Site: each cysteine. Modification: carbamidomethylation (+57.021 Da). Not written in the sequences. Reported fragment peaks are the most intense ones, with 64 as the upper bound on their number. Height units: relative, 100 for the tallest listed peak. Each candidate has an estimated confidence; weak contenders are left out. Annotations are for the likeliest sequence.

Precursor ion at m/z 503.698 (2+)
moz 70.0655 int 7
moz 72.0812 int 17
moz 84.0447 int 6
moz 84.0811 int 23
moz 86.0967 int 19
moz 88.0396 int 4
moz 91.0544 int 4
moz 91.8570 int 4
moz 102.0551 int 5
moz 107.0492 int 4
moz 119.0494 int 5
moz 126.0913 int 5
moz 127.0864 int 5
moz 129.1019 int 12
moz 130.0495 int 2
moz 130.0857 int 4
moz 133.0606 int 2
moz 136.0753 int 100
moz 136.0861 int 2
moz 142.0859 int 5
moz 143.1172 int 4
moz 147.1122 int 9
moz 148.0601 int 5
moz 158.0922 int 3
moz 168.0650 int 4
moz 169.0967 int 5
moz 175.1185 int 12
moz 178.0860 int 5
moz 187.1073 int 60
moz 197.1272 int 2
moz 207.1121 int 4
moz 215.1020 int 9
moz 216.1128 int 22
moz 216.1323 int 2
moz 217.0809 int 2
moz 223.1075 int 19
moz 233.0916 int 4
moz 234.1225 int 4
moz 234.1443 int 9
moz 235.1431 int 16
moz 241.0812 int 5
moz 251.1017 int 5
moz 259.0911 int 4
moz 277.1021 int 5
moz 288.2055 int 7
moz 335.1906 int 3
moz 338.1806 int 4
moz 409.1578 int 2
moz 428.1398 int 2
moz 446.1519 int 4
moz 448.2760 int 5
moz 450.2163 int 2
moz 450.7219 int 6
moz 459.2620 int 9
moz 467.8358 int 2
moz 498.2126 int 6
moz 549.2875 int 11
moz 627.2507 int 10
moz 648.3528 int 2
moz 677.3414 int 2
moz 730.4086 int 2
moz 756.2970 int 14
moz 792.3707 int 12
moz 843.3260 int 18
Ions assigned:
  84.0447 imm. E-18
  102.0551 imm. E
  136.0753 imm. Y
  158.0922 y1-17
  175.1185 y1
  223.1075 a2
  233.0916 b2-18
  251.1017 b2
  338.1806 y2
  498.2126 y3
  627.2507 y4
  756.2970 y5
  843.3260 y6
Suggested sequence: YSEECYR
Confidence in the match: 99%
Elemental formula: C42H59N11O16S | Matched intensity: 36% | Bond coverage: 6 of 6 | Stretches of unproven order: none

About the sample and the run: Material from Saccharomyces cerevisiae was analysed. Experimental condition: strain: S288c (ATCC 204508); material: tryptic digest of whole cells with spiked-in protein digests; spike-in mixture: sample 1. Protein digestion was performed with trypsin. For these measurements the instrument was Q Exactive and fragmentation was done by HCD.